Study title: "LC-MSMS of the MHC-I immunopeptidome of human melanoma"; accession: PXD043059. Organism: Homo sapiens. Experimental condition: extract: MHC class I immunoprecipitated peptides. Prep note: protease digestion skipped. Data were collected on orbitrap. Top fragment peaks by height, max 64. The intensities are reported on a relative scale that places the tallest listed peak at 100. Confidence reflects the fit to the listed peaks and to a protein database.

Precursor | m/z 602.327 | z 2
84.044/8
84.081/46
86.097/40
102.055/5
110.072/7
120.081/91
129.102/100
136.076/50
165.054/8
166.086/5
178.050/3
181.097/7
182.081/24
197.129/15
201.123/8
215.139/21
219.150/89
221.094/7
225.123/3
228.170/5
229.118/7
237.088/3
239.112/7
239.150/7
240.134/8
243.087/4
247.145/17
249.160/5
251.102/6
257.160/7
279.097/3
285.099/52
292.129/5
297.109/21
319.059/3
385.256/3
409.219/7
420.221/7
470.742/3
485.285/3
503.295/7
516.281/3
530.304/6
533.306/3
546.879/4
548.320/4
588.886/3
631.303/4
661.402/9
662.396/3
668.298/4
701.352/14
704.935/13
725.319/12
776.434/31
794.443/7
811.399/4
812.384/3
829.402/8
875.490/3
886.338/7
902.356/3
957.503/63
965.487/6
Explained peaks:
182.08,y1
297.11,y2
701.35,y5
829.40,y6
957.50,y7
247.15,b2
503.30,b4
794.44,b6
279.10,y2-H2O
811.40,y6-H2O
812.38,y6-NH3
470.74,y7-NH3(2+)
485.29,b4-H2O
776.43,b6-H2O
219.15,a2
201.12,int LD-CO
228.17,int VK
229.12,int LD
257.16,int KQ
385.26,int KQK
420.22,int QKY
533.31,int QKYL
548.32,int KQKY
84.04,immonium Q-NH3
84.08,immonium K-NH3
86.10,immonium L/I
120.08,immonium F
136.08,immonium Y
Best hit: FVKQKYLDY, probability 0.99
Elemental formula: C59H86N12O15
Bond coverage: 6 of 8
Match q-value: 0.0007